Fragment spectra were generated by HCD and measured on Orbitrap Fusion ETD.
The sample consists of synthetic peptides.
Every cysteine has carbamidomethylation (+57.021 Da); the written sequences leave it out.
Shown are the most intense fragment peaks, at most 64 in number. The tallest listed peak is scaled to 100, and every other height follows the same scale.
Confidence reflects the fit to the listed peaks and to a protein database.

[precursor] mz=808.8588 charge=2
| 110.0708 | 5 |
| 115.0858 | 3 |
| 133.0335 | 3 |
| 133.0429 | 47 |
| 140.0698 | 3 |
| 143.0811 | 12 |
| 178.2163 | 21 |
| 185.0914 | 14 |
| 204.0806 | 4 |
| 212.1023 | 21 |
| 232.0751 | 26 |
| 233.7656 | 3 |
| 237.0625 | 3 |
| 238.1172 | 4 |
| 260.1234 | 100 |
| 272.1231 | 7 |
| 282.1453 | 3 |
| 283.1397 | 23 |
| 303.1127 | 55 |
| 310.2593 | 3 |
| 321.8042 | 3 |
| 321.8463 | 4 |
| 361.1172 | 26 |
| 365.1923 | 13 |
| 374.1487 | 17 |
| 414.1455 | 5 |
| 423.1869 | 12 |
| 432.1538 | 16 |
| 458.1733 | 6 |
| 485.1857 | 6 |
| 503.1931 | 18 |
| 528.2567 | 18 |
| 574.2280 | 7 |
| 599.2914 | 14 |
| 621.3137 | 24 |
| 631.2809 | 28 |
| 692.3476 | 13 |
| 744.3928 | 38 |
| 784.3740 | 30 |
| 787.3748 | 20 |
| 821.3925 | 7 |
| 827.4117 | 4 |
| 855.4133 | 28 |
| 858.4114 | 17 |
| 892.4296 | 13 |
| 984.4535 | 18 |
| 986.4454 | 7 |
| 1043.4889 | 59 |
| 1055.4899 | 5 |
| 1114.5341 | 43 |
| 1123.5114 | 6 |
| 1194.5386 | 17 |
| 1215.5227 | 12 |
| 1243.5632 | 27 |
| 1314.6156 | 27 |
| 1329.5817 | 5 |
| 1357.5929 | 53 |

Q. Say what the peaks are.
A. 260.1234: y3; 1043.4889: y11; 303.1127: b3; 1357.5929: b14; 133.0429: imm C(cam); 1114.5341: y12; 631.2809: y6; 1243.5632: y13; 1314.6156: y14; 232.0751: int(AC); 361.1172: int(CAE); 787.3748: y8; 503.1931: b5; 374.1487: b4; 858.4114: y9; 1194.5386: b13; 432.1538: int(ACAE); 185.0914: int(PS); 365.1923: int(AGVH); 423.1869: y4; 143.0811: b2; 574.2280: b6; 272.1231: int(AEA); 986.4454: b11; 1123.5114: b12; 485.1857: b5-H2O; 110.0708: imm H; 204.0806: int(AC-CO); 115.0858: a2

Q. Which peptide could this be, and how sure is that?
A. {"AACAEAGQAGVHAYPSG": "near certain, 99%"}

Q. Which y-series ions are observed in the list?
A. y3, y4, y6, y8, y9, y11, y12, y13 and y14.